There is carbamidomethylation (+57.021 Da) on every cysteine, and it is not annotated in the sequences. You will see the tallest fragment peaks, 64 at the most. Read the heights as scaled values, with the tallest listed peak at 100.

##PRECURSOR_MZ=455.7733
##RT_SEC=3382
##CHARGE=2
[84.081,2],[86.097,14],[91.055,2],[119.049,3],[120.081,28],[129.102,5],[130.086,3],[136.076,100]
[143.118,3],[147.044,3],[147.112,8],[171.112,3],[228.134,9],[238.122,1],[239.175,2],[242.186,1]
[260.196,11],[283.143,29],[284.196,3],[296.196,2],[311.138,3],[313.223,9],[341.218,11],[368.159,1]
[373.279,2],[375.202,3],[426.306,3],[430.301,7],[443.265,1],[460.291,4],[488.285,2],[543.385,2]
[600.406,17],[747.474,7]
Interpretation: YFGIGLIK
Assignment confidence: almost certain
Calculated monoisotopic mass: 909.5324 Da
Precursor mass error: -0.4 ppm
Explained intensity: 89%
Bond coverage: 7 of 7
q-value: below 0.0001
Protein match: Uncharacterized protein (PHATRDRAFT_37959, B7G4J1)
Protein positions: 201-208
Species: Phaeodactylum tricornutum
Precursor neutral mass: 909.532 Da
Stretches of unproven order: none
Labelled peaks: 84.081 [imm K-NH3] | 86.097 [imm L/I] | 120.081 [imm F] | 129.102 [y(1)-H2O] | 130.086 [y(1)-NH3] | 136.076 [imm Y] | 143.118 [int GI-CO] | 147.112 [y(1)] | 171.112 [int GI] | 228.134 [int GIG] | 242.186 [y(2)-H2O] | 260.196 [y(2)] | 283.143 [a(2)] | 284.196 [int IGL] | 311.138 [b(2)] | 341.218 [int GIGL] | 368.159 [b(3)] | 373.279 [y(3)] | 375.202 [int FGIG] | 430.301 [y(4)] | 543.385 [y(5)] | 600.406 [y(6)] | 747.474 [y(7)]

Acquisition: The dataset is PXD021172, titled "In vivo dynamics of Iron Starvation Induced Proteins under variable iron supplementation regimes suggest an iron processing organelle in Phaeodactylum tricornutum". Biological source: Phaeodactylum tricornutum. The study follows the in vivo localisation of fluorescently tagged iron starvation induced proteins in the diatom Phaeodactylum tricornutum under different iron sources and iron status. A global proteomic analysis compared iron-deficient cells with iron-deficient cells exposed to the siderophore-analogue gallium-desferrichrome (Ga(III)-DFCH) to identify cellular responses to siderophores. The sample: material: cells. The proteins were cleaved with trypsin. The measurements were made on Q Exactive Plus.